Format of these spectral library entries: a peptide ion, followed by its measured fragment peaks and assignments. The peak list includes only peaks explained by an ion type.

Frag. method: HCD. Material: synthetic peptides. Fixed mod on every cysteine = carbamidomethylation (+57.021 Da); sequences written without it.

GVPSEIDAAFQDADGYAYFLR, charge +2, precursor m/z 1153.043
175.119:5.9 y1
288.202:4.5 y2
296.124:6.6 PSE-H2O internal
314.135:14.1 PSE internal
427.219:14.5 PSEI internal
435.271:10.3 y3
470.224:5.7 b5
542.245:20.7 PSEID internal
583.309:8.1 b6
598.335:8.4 y4
613.281:6.0 PSEIDA internal
669.373:10.0 y5
769.374:5.4 b8
840.410:8.2 b9
889.456:15.5 y7
987.476:4.2 b10
1004.486:7.9 y8
1065.991:6.3 y19-H2O++
1066.490:9.3 y19-NH3++
1074.999:62.9 y19++
1075.501:100.0 y19++ M+1
1190.548:15.6 y10
1301.593:3.5 b13
1318.606:19.3 y11
1465.675:29.6 y12
1536.715:18.3 y13
1607.752:9.0 y14
1608.749:10.5 y14 M+1
1722.776:14.9 y15
Reliability: 99%

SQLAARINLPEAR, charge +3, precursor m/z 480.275
188.103:1.2 y3++
199.071:2.9 b2-NH3
216.098:29.5 b2
236.629:2.2 y4++
246.156:2.8 y2
329.182:5.5 b3
427.746:1.7 b8++
472.252:7.2 y4
474.273:1.5 p-H2O+++
474.601:14.7 p-NH3+++
484.289:1.7 b9++
484.788:1.8 y8++
520.304:8.0 y9++
555.823:41.3 y10++
603.854:1.2 y11-NH3++
612.365:100.0 y11++
667.881:5.2 y12-NH3++
Reliability: 99%

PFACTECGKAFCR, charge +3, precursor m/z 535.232
120.081:2.4 imm F
175.119:2.7 y1
217.133:26.3 a2
245.128:18.1 b2
316.165:5.7 b3
449.704:7.3 y7++
476.196:1.9 b4
482.218:2.4 y3
502.880:3.1 y12+++
514.226:2.5 y8++
529.225:3.5 p-H2O+++
553.255:9.2 y4
564.750:7.4 y9++
644.765:23.4 y10++
680.283:100.0 y11++
753.818:53.8 y12++
898.403:2.5 y7
Reliability: 99%